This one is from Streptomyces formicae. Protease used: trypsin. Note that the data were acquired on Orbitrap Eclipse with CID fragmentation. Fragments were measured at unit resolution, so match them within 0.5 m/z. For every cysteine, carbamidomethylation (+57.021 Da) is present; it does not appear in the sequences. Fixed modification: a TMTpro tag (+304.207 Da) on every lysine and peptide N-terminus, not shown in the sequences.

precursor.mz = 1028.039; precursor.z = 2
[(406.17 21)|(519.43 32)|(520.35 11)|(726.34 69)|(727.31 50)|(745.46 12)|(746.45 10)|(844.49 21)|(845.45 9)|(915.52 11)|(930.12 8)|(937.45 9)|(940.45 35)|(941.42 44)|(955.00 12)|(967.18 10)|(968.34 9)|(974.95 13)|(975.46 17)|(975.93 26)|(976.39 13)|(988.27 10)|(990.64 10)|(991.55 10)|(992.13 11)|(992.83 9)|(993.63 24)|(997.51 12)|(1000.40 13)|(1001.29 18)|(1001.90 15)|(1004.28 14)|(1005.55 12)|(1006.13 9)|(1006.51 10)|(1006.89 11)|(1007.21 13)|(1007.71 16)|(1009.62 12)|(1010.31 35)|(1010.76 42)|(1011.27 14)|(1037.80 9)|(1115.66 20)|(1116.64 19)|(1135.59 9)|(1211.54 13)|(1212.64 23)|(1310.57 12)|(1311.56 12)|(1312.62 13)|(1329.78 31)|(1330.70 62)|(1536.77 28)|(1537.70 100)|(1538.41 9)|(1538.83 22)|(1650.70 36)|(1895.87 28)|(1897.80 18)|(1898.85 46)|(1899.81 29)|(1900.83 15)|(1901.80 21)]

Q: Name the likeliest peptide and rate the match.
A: TLPEVGVDVDWYTTR
Probability correct: 0.99

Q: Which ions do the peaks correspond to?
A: 406.17: b1 | 519.43: b2 | 520.35: b2 13C | 726.34: y5 | 745.46: b4 | 844.49: b5 | 845.45: b5 13C | 940.45: y7 | 1115.66: b8 | 1211.54: y10 | 1310.57: y11 | 1311.56: y11 13C | 1329.78: b10 | 1536.77: y13